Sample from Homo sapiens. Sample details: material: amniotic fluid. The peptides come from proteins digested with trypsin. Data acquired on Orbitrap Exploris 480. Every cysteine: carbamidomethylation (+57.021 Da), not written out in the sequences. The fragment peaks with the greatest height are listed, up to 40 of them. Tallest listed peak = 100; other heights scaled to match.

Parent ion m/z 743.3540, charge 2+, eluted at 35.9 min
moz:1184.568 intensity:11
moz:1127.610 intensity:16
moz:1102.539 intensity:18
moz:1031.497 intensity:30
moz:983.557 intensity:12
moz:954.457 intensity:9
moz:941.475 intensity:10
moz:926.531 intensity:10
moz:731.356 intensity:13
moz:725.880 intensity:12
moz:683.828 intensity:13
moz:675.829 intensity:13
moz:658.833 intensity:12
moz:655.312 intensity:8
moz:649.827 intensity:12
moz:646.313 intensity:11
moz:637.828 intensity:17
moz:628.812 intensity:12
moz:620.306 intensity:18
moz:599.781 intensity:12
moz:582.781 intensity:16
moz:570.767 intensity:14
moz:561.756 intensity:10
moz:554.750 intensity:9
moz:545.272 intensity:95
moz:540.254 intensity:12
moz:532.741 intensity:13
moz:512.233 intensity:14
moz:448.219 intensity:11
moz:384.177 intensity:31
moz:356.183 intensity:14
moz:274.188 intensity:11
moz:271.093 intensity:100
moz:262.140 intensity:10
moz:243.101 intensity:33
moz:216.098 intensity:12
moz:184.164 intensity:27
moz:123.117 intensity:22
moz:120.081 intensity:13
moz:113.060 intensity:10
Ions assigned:
y2 +DK 262.14
y3 +W 448.22
y4 +P 545.27
y5 +W 731.36
y9 1031.50
y10 +A 1102.54
b2 +(+26)-ED 271.09
b3 +L 384.18
b5 +AG 512.23
a2 243.10
a3 356.18
Top hit: (+26)-EDLAGAATWPWDK
Certainty: 90%
Modified residues: an acetaldehyde adduct on the N-terminus
Calculated mass: 1484.6936 Da
Error: -0.1 ppm
Bonds covered: 8 of 12
Protein: Pappalysin-2 (PAPPA2, Q9BXP8)
Location: 694-706
Observed mass: 1484.693 Da